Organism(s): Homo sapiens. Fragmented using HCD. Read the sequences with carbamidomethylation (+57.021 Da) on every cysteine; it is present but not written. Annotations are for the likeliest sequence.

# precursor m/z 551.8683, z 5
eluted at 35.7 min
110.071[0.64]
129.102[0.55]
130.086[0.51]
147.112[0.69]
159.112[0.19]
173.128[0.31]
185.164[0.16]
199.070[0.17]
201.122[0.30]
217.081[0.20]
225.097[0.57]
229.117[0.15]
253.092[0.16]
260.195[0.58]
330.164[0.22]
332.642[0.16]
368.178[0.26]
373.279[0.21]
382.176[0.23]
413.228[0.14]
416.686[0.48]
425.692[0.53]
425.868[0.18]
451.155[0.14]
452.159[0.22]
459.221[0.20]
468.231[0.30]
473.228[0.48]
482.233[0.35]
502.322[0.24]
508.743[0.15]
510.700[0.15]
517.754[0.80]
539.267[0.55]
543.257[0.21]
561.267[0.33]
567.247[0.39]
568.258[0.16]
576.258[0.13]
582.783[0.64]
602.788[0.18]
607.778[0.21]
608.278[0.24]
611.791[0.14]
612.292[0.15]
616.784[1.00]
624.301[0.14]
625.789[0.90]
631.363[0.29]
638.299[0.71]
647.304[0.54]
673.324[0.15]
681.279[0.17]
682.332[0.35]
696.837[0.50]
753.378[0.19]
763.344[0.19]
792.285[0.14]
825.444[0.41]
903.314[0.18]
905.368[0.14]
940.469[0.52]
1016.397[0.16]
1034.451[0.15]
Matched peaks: 110.07 imm. H, 129.10 y1-18, 130.09 y1-17, 147.11 y1, 159.11 a2, 173.13 SL-28 internal, 199.07 SE-18 internal, 201.12 SL internal, 217.08 SE internal, 225.10 SH internal, 229.12 VE internal, 253.09 HD internal, 260.20 y2, 330.16 SEL internal, 373.28 y3, 382.18 b8^2, 413.23 y7^2, 416.69 b9-18^2, 425.69 b9^2, 473.23 b10-18^2, 482.23 b10^2, 502.32 y4, 508.74 b11-18^2, 517.75 b11^2, 539.27 y9^2, 561.27 b12^2, 582.78 y10^2, 608.28 b7-18, 616.78 b13-18^2, 625.79 b13^2, 631.36 y5, 638.30 y11-18^2, 647.30 y11^2, 673.32 b14-18^2, 682.33 b14^2, 696.84 y12^2, 753.38 y13^2, 763.34 b8, 825.44 y7, 940.47 y8
Ranked matches: {"VSSHSAGHSLASELVESHDGHEEIIK": "99%"}
Monoisotopic mass: 2754.3209 Da
Share of listed intensity explained: 79%
From protein: Tuftelin (TUFT1, Q9NNX1)
Residues: 54-79
Organism: Homo sapiens
Neutral mass: 2754.305 Da
Residues whose order the peaks leave open: V1-H8, G20-H21